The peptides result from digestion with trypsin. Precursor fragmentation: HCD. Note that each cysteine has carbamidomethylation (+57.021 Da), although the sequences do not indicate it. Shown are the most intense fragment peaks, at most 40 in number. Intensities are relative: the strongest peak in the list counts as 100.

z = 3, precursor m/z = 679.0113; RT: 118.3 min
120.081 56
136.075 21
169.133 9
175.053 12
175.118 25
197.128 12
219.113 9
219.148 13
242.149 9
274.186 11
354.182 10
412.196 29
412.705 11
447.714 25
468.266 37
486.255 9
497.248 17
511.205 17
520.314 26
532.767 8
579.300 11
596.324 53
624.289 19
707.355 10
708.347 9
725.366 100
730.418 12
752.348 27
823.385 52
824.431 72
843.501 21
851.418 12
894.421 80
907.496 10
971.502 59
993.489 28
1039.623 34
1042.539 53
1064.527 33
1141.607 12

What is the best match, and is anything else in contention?
1. (+43.01)-MAQHLQAAVAFVEQGHVR (0.99)

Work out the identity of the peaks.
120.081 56 immonium F
136.075 21 ?
169.133 9 ?
175.053 12 b1
175.118 25 y1
197.128 12 ?
219.113 9 internal-AF
219.148 13 ?
242.149 9 internal-LQ
274.186 11 y2
354.182 10 y6-18^2
412.196 29 b7^2
412.705 11 ?
447.714 25 b8^2
468.266 37 y4
486.255 9 y8^2
497.248 17 b9^2
511.205 17 b4
520.314 26 ?
532.767 8 b10^2
579.300 11 y5-17
596.324 53 y5
624.289 19 b5
707.355 10 y6-18
708.347 9 ?
725.366 100 y6
730.418 12 ?
752.348 27 b6
823.385 52 b7
824.431 72 y7
843.501 21 ?
851.418 12 ?
894.421 80 b8
907.496 10 ?
971.502 59 y8
993.489 28 b9
1039.623 34 ?
1042.539 53 y9
1064.527 33 b10
1141.607 12 y10

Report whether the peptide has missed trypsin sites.
None.

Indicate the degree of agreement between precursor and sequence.
The expected m/z is 679.0145, making the error -4.8 ppm.

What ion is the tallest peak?
The ion at m/z 725.366 is y6, corresponding to the last 6 residues (EQGHVR), charge 1+.